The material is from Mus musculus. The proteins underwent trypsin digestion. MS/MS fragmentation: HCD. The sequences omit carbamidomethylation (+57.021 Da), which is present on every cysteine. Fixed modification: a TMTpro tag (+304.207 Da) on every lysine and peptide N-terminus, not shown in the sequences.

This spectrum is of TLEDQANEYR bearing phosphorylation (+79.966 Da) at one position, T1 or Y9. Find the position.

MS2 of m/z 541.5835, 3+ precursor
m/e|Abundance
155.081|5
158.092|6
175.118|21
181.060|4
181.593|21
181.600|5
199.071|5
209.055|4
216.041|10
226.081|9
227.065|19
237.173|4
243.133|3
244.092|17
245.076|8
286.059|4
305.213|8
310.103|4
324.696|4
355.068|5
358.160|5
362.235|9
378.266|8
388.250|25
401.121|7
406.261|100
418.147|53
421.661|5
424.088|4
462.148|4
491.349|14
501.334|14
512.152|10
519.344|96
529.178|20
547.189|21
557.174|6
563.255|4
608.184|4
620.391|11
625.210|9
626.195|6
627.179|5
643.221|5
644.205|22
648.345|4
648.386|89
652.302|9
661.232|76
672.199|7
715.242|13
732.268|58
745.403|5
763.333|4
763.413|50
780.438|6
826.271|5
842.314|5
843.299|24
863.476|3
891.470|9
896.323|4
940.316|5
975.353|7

Ion(s) b1 at 406.261, b2 at 519.344 and b3 at 648.386: match for Y9, no match for T1. The position is Y9, as in TLEDQANEY[+79.9663]R.

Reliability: near certain, 99%
Ions assigned: 158.092: y1-NH3, 175.118: y1, 216.041: imm. Y(ph), 227.065: int. ED-H2O, 243.133: int. LE, 244.092: int. DQ, 245.076: int. ED, 305.213: cleaved tag, 358.160: int. LED, 378.266: a1, 401.121: y2-NH3, 406.261: b1, 418.147: y2, 421.661: y6-H2O^2, 491.349: a2, 501.334: b2-H2O, 519.344: b2, 529.178: y3-H2O, 547.189: y3, 620.391: a3, 643.221: y4-H2O, 644.205: y4-NH3, 648.386: b3, 661.232: y4, 715.242: y5-NH3, 732.268: y5, 745.403: b4-H2O, 763.413: b4, 842.314: y6-H2O, 843.299: y6-NH3, 863.476: a5, 891.470: b5, 975.353: y7